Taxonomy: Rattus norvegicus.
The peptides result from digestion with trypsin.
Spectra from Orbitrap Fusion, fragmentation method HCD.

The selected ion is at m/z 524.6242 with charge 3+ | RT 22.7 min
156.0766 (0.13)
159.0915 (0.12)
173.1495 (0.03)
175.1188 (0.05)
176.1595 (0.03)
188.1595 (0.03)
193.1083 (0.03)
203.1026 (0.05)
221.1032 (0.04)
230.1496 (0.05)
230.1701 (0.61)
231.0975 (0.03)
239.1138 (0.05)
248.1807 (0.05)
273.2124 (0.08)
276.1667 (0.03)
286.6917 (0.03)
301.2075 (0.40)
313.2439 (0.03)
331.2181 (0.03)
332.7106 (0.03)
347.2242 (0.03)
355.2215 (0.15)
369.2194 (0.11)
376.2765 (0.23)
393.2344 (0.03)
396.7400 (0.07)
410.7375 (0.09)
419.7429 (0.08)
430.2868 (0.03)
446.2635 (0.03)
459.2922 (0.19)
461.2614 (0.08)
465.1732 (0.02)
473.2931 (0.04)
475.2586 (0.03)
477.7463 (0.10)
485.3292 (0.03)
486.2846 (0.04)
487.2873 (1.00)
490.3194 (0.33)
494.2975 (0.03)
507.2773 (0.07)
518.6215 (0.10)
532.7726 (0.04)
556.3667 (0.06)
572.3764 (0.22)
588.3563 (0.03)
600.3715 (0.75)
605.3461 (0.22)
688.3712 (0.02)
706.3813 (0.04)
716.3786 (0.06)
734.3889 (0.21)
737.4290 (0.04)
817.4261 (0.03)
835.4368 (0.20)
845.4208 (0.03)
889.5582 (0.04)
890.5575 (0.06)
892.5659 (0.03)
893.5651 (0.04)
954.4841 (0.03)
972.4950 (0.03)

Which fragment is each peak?
y1 (376.2765), y2 (490.3194), y3 (605.3461), y4 (734.3889), y5 (835.4368), y6 (972.4950), b1 (301.2075), b2 (487.2873), b3 (600.3715), b4 (737.4290), b4^2+ (369.2194), b5^2+ (419.7429), y2-17 (473.2931), y4-18 (716.3786), y5-18 (817.4261), y6-18 (954.4841), y6-18^2+ (477.7463), b5-18^2+ (410.7375), b6-18^2+ (475.2586), b7-18^2+ (532.7726), a1 (273.2124), a2 (459.2922), a3 (572.3764), precursor-18^3+ (518.6215), internal-TE-28 (203.1026), internal-HT-18 (221.1032), internal-TE (231.0975), internal-HT (239.1138), imm W (159.0915), cleaved tag (230.1701)

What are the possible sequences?
[TMT6plex]-AWIHTEDNK[TMT6plex]
Confidence in the match: 99%
Competing matches: nothing close

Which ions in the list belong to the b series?
b1, b2, b3, b4 and b5.

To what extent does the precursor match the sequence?
The m/z should be 524.6243 in theory, so the error is -0.1 ppm.